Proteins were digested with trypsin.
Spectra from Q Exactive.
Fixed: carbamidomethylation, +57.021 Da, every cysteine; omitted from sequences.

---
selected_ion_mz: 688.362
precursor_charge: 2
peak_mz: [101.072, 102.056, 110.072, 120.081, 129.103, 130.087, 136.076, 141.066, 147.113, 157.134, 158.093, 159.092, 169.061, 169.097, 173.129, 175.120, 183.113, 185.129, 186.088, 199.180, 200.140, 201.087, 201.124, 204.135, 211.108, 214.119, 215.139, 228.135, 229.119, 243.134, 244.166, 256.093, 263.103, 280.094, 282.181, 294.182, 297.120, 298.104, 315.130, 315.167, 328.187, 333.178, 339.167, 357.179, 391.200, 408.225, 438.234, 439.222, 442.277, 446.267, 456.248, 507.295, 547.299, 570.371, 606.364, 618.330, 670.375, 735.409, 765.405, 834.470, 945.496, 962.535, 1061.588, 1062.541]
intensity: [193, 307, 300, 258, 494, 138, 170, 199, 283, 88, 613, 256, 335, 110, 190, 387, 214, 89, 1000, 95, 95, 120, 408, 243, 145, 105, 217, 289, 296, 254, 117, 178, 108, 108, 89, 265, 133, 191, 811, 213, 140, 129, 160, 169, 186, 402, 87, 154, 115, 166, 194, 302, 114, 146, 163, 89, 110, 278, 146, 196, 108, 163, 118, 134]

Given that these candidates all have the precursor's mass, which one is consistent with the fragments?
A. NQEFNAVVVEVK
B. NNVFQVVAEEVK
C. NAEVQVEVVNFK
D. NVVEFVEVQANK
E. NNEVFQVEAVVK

Best fit: C

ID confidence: 99%
Peak annotations:
* 147.113 = y1
* 294.182 = y2
* 408.225 = y3
* 507.295 = y4
* 606.364 = y5
* 735.409 = y6
* 834.470 = y7
* 962.535 = y8
* 1061.588 = y9
* 186.088 = b2
* 315.130 = b3
* 129.103 = y1-H2O
* 130.087 = y1-NH3
* 391.200 = y3-NH3
* 945.496 = y8-NH3
* 169.061 = b2-NH3
* 297.120 = b3-H2O
* 298.104 = b3-NH3
* 158.093 = a2
* 200.140 = int. VQ-CO
* 201.087 = int. AE
* 201.124 = int. EV-CO
* 211.108 = int. EV-H2O
* 214.119 = int. VN
* 228.135 = int. VQ
* 229.119 = int. EV
* 328.187 = int. VEV
* 339.167 = int. EVQ-H2O
* 357.179 = int. EVQ
* 456.248 = int. EVQV
* 101.072 = imm(Q)
* 102.056 = imm(E)
* 120.081 = imm(F)